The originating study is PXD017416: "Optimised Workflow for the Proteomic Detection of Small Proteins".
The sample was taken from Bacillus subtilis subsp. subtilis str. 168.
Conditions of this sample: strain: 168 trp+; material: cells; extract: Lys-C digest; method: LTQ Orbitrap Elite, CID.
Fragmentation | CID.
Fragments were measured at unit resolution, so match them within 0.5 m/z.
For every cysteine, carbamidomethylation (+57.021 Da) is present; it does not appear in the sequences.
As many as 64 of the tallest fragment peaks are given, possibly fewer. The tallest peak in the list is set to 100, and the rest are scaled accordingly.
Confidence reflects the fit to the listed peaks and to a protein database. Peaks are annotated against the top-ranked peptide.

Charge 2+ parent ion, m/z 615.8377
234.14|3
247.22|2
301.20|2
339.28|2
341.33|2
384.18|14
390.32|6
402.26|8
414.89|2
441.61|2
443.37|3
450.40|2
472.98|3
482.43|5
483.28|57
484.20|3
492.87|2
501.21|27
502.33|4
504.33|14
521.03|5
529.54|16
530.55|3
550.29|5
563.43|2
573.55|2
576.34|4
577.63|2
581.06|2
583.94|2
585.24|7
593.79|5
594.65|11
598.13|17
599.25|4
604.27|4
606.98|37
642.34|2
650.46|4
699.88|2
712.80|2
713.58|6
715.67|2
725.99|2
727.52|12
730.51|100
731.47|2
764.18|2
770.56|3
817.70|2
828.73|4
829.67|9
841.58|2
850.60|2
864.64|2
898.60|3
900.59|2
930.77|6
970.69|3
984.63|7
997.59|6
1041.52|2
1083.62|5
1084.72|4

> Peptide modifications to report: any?
Yes, the peptide is modified: carbamylation on the N-terminus.

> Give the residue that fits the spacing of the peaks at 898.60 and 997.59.
The residue matching the gap of 98.99 is valine (V), residue mass 99.07.

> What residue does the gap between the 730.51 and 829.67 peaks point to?
They sit 99.16 apart, and that matches valine (V) (residue mass 99.07).

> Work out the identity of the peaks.
234.14 y2 | 390.32 y4 | 504.33 y5 | 730.51 y7 | 829.67 y8 | 930.77 y9 | 301.20 b2 | 402.26 b3 | 501.21 b4 | 727.52 b6 | 898.60 b8 | 997.59 b9 | 713.58 y7-NH3 | 384.18 b3-H2O | 483.28 b4-H2O | 606.98 p-H2O(2+) | 502.33 b4+i | 731.47 y7+i

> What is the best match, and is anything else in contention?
{"(+43.01)-EQTVIINGVSK": 0.90}